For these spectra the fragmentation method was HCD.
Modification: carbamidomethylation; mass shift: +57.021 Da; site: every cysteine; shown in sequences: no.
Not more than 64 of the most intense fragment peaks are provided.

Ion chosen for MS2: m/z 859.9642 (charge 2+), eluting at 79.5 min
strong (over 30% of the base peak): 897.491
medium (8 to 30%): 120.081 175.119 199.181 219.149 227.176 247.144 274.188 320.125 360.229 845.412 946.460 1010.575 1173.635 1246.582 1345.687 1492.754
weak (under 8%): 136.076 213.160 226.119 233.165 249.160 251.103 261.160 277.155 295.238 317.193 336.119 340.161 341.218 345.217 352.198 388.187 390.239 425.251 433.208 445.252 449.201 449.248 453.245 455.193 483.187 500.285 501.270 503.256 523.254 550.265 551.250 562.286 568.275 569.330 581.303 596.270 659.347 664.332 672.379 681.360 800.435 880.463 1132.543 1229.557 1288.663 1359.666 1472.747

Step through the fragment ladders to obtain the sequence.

At charge 2+, a precursor m/z of 859.9642 gives a neutral mass of 1717.914 Da.

The y series goes from the C-terminus, and its starting value is water plus a proton (19.018):
y1 175.119: +156.101 = R
y3 317.193: +142.074 = perhaps A + A
y4 445.252: +128.059 = Q
y6 672.379: +227.127 = possibly A + R, or L/I + N, or Q + V
y7 800.435: +128.056 = Q
y8 897.491: +97.056 = P
y9 1010.575: +113.084 = L/I
y10 1173.635: +163.060 = Y
y11 1288.663: +115.028 = D
y12 1345.687: +57.024 = G
y13 1492.754: +147.067 = F
Last y ion to whole peptide (MH+): 226.17 = perhaps L/I + L/I

From these steps alone: <226.17>FGDYLPQ<227.127>Q<142.074>R. Leu and Ile weigh the same, so both are written L.

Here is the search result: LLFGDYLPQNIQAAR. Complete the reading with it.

226.17 = LL (calculated 226.168)
227.127 = NI (calculated 227.127)
142.074 = AA (calculated 142.074)
Calculated mass 1717.915 Da; observed 1717.914 Da.

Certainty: near certain, 99%
Peak annotations: 897.491 y8, 199.181 a2, 227.176 b2, 1345.687 y12, 1010.575 y9, 320.125 internal FGD, 120.081 F immonium, 175.119 y1, 1492.754 y13, 1173.635 y10, 136.076 Y immonium, 880.463 y8-NH3, 1288.663 y11, 336.119 internal GDY, 445.252 y4, 433.208 internal LFGD, 672.379 y6, 277.155 internal YL, 340.161 internal PQN, 449.201 internal GDYL, 800.435 y7, 233.165 internal LF-CO, 317.193 y3, 249.160 internal YL-CO, 449.248 y8²⁺, 226.119 internal PQ, 581.303 internal PQNIQ, 261.160 internal LF, 453.245 internal LPQN, 483.187 internal FGDY